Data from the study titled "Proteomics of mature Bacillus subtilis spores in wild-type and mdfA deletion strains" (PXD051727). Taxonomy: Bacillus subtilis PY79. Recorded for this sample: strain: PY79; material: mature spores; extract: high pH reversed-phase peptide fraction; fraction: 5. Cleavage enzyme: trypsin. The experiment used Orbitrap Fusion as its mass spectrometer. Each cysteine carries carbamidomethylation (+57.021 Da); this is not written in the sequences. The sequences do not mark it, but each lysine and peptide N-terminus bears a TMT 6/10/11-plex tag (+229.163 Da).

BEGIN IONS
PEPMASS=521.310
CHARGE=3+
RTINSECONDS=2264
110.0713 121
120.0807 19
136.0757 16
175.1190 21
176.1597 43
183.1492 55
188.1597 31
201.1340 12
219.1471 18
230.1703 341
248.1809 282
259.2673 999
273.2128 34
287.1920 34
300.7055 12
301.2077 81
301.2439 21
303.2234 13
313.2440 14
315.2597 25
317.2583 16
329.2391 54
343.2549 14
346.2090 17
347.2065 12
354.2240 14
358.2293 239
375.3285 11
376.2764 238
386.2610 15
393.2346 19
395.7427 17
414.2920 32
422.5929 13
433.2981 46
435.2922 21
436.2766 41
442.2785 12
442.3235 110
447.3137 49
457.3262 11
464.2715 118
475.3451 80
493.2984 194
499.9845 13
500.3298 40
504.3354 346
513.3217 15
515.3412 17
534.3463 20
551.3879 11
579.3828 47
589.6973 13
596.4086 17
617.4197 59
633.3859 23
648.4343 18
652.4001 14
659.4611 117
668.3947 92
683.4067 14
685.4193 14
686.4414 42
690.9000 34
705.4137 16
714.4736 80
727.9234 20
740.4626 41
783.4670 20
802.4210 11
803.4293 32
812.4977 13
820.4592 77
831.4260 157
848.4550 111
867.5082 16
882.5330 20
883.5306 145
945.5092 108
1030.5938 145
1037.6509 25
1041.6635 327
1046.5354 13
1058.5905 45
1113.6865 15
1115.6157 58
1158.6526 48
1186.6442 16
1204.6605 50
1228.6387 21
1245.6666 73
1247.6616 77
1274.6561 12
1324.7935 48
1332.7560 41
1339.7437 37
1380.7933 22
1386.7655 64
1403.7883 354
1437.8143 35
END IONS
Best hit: LREGM[Dioxidation]PIGAK (fairly confident, 90%)
Monoisotopic mass: 1560.9063 Da; Share of listed intensity explained: 29%; Residues whose order the peaks leave open: R2-G4
Marked peaks: tag ion (230.1703) | a1 (315.2597) | b1 (343.2549) | y1 (376.2764) | y2 (447.3137) | y3 (504.3354) | y4 (617.4197) | b4-NH3 (668.3947) | b4 (685.4193) | y5 (714.4736) | a5 (820.4592) | b5-NH3 (831.4260) | b5 (848.4550) | b6 (945.5092) | a7 (1030.5938) | y8-NH3 (1046.5354) | b7 (1058.5905) | b8 (1115.6157) | a9 (1158.6526) | b9 (1186.6442)